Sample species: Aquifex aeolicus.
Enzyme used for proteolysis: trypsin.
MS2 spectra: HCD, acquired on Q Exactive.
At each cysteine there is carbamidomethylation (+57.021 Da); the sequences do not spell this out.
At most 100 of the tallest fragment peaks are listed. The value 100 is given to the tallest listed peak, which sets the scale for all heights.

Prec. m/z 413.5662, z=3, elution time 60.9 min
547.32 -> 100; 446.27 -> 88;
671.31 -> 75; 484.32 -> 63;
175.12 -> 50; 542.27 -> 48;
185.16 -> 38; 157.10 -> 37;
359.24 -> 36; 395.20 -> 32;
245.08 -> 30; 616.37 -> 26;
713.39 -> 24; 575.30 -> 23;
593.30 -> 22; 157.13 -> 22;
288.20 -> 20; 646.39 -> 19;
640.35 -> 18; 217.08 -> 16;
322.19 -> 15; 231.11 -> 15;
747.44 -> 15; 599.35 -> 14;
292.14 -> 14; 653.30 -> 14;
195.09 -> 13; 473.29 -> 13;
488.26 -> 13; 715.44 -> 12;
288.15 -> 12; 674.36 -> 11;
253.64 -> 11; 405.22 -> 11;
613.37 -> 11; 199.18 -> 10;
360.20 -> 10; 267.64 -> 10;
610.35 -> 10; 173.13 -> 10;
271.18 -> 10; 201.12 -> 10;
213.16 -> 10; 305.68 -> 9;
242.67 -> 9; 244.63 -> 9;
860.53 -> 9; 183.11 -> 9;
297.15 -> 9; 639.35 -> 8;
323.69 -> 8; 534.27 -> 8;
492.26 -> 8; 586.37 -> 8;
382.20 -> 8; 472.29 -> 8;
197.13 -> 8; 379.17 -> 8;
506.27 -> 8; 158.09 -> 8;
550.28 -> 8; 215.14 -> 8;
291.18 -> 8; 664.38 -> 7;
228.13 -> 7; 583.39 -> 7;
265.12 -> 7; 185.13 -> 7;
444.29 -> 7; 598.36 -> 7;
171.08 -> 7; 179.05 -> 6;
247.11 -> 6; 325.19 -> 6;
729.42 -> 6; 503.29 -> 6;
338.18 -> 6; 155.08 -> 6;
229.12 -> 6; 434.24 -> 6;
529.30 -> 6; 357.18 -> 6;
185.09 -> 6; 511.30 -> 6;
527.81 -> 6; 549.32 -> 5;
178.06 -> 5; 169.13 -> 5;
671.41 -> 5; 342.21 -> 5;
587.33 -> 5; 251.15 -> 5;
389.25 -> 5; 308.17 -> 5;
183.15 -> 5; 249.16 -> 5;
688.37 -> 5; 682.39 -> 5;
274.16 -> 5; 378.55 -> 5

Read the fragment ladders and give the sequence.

The precursor ion (m/z 413.5662, charge 3+) has a neutral mass of 1237.677 Da.

y ladder as read from the C-terminus, with water plus a proton (19.018) as the base:
y1 175.12: +156.10 = R
y2 288.20: +113.08 = L/I
y3 359.24: +71.04 = A
y4 446.27: +87.03 = S
y5 547.32: +101.05 = T
y6 646.39: +99.07 = V
y7 747.44: +101.05 = T
y8 860.53: +113.09 = L/I
Going from the last y ion to the whole peptide (MH+): 378.15 = a stretch that the mass alone does not identify

b ladder as read from the N-terminus, with a proton (1.007) as the base:
b2 185.09: +184.08 = a gap that may be P + S (this step gives no order)
b4 379.17: +194.08 = a gap that may be G + H (this step gives no order)
b5 492.26: +113.09 = L/I
b6 593.30: +101.04 = T

Reading, N- to C-terminus: [gap 184.08][gap 194.08]LTVTSALR (unresolved stretches are given as masses). Read L as L or I.

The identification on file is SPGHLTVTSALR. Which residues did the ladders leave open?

Gap 184.08 -> SP (184.085)
Gap 194.08 -> GH (194.080)
Total: 1237.678 Da calculated, 1237.677 Da from the precursor.

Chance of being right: 99%
Peak identities: 157.10: a2; 158.09: y1-NH3; 175.12: y1; 185.09: b2; 271.18: y2-NH3; 274.16: y5²⁺; 288.15: b6-H2O²⁺; 288.20: y2; 292.14: int(PGH); 297.15: b6²⁺; 308.17: int(GHL); 342.21: y3-NH3; 359.24: y3; 379.17: b4; 405.22: int(PGHL); 446.27: y4; 492.26: b5; 506.27: int(PGHLT); 527.81: y10²⁺; 529.30: y5-H2O; 547.32: y5; 575.30: b6-H2O; 593.30: b6; 646.39: y6; 674.36: b7-H2O; 729.42: y7-H2O; 747.44: y7; 860.53: y8